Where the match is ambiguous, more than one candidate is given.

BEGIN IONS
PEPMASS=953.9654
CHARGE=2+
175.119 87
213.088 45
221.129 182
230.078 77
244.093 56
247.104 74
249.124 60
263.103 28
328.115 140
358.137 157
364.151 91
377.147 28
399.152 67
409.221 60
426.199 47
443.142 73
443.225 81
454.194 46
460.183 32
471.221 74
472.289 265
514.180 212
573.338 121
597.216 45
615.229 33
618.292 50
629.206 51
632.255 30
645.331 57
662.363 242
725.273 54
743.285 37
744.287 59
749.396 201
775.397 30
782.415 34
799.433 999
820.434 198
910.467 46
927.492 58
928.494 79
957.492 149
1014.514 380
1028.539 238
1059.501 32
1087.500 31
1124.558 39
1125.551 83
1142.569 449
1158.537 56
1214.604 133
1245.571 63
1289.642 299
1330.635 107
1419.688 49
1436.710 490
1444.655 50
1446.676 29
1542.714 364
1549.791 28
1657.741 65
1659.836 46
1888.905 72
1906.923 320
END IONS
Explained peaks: 175.119 = y1; 230.078 = b3; 244.093 = internal DQ; 358.137 = b4; 409.221 = y3; 443.225 = a5; 454.194 = b5-NH3; 471.221 = b5; 618.292 = b6; 645.331 = y12 2+; 662.363 = y6; 749.396 = y7; 775.397 = y14 2+; 820.434 = y8; 957.492 = y9; 1014.514 = y10; 1059.501 = a10; 1087.500 = b10; 1124.558 = y11-H2O; 1125.551 = y11-NH3; 1142.569 = y11; 1158.537 = b11; 1245.571 = b12; 1289.642 = y12; 1419.688 = y13-NH3; 1436.710 = y13; 1549.791 = y14; 1659.836 = y15-H2O; 1906.923 = prec
First choice: GGDQIFFQGHASPGVYAR (99%)
Monoisotopic mass: 1905.9122 Da
Backbone bonds with an ion: 12 of 17
Source protein: Pyruvate dehydrogenase E1 component (aceE1, A0ABY3Z6V9)
Protein's organism: Streptomyces rimosus
Measured neutral mass: 1905.916 Da

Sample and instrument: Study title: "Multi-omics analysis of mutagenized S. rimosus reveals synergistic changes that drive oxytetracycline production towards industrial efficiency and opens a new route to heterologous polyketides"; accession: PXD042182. The origin of the sample is Streptomyces rimosus subsp. rimosus. Recorded for this sample: material: cells. The digestion used trypsin. Run on Q Exactive HF. Peaks come from MaxQuant's processed lists, in which most multiply charged fragments are given as 1+.